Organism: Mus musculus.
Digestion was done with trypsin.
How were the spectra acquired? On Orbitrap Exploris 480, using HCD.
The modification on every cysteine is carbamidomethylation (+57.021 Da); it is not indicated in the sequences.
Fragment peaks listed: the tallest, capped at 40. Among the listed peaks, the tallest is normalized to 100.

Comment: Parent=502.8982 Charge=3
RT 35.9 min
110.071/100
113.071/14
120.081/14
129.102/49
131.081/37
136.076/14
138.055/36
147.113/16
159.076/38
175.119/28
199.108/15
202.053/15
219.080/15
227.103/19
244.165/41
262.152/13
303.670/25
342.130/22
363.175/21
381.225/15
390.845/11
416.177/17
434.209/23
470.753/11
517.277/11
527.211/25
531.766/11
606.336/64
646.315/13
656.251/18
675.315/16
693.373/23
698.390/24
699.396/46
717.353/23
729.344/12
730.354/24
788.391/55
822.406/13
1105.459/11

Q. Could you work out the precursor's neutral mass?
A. 1505.673 Da, the result of (m/z minus 1.00728) times 3.

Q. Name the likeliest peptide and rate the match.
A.
* ASPEDGQESPQHPK - high

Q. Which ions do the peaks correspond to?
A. 110.07 -> imm. H, 129.10 -> y1-H2O, 131.08 -> a2, 147.11 -> y1, 159.08 -> b2, 244.17 -> y2, 303.67 -> y5++, 342.13 -> internal PED, 363.18 -> internal PQH, 381.23 -> y3, 527.21 -> internal PEDGQ, 606.34 -> y5, 656.25 -> internal PEDGQE, 693.37 -> y6, 822.41 -> y7

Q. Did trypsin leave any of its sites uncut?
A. No.

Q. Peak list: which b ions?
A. b2.

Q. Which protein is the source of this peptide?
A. Calcineurin-binding protein cabin-1 (Cabin1, G3X8Q1), residues 1694 to 1707.

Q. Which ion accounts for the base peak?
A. The ion observed at m/z 110.071 is imm. H. It represents the immonium ion of histidine.